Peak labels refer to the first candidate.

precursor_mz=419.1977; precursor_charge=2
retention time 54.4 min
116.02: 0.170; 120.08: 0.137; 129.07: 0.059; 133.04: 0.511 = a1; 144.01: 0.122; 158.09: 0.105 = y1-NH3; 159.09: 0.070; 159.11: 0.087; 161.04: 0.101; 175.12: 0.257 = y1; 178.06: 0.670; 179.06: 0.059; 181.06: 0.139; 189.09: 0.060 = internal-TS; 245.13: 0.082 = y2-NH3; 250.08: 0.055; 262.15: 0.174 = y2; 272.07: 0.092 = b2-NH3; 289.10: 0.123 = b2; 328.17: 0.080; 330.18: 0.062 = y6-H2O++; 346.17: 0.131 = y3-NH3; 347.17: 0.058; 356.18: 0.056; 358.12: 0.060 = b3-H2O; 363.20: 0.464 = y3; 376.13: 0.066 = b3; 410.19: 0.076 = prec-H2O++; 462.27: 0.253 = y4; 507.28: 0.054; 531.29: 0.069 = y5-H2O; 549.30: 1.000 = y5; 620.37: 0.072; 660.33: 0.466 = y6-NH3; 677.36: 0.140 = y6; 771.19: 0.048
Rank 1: C(cam)QSVTSR (0.99)
Precursor mass error: -0.2 ppm
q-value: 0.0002
Organism: Homo sapiens
Measured neutral mass: 836.381 Da

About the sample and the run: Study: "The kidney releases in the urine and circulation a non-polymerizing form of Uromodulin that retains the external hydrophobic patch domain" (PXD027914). Source organism: Homo sapiens. Conditions of this sample: material: urine; method: Orbitrap Exploris 480, FAIMS 3 compensation voltages, 180 min gradient. The enzyme used for digestion was trypsin. Ion dissociation was performed by HCD.